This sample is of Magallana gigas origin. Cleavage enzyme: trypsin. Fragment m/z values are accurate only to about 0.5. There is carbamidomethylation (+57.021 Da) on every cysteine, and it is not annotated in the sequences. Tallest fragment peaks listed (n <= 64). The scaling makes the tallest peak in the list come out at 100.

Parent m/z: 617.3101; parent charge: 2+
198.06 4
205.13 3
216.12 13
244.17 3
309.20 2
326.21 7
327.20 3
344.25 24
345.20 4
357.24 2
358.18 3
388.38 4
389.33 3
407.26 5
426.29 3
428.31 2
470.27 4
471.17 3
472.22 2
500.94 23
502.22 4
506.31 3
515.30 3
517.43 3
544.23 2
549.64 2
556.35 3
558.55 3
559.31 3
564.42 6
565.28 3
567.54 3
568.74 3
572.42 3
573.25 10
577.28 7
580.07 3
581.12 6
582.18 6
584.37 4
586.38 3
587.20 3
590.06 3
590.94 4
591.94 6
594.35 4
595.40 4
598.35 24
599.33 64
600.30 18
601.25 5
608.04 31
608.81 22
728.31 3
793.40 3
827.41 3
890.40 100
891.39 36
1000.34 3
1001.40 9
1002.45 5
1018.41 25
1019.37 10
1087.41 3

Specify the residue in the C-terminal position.
K (lysine).

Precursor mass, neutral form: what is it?
With 1.00728 as the proton mass, (m/z − 1.00728) × 2 = 1232.606 Da.

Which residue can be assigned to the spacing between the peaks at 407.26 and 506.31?
Gap: 99.05 | Match: valine (V) | Residue mass: 99.07

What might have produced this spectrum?
SKQPSEAVMEK
Probability correct: 0.99

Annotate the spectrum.
- 407.26: y3
- 506.31: y4
- 577.28: y5
- 793.40: y7
- 890.40: y8
- 1018.41: y9
- 216.12: b2
- 344.25: b3
- 728.31: b7
- 827.41: b8
- 1087.41: b10
- 559.31: y5-H2O
- 1001.40: y9-NH3
- 500.94: y9-H2O^2
- 198.06: b2-H2O
- 326.21: b3-H2O
- 608.04: precursor-H2O^2
- 891.39: y8 M+1
- 1002.45: y9-NH3 M+1
- 1019.37: y9 M+1

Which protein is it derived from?
Adenylyl cyclase-associated protein (CGI_10022483, K1QI97), residues 209 to 219 (other genes whose proteins hold it: 3).

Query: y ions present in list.
y3, y4, y5, y7, y8 and y9.